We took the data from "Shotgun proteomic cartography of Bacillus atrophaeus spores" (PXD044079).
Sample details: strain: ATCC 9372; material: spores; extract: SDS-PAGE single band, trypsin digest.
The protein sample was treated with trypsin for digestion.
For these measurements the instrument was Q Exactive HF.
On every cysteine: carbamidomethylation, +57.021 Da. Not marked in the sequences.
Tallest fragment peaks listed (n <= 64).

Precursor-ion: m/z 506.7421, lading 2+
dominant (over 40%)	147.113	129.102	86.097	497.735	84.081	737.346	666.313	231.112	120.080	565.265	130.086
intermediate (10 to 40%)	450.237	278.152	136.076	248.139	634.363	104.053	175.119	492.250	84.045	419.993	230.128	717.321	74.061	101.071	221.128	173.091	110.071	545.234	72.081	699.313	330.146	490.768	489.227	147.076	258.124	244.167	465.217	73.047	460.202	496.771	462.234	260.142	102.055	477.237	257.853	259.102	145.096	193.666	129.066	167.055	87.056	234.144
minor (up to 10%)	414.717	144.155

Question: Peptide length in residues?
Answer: It has 9 residues.

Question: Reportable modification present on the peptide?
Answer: The answer is no.

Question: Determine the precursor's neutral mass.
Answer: The m/z less the proton mass (1.00728), all multiplied by 2, is 1011.470 Da.

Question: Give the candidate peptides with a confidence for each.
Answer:
1. QFATDTAMK [near certain]

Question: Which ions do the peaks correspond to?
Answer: 74.061 immonium T, 84.045 immonium Q-NH3, 84.081 immonium K-NH3, 101.071 a1, 104.053 immonium M, 120.080 immonium F, 129.102 y1-H2O, 130.086 y1-NH3, 145.096 int(AT-CO), 147.113 y1, 173.091 int(AT), 248.139 a2, 258.124 b2-H2O, 260.142 y2-H2O, 278.152 y2, 330.146 b3-NH3, 450.237 y4, 497.735 prec-H2O++, 545.234 b5-H2O, 565.265 y5, 666.313 y6, 717.321 b7-H2O, 737.346 y7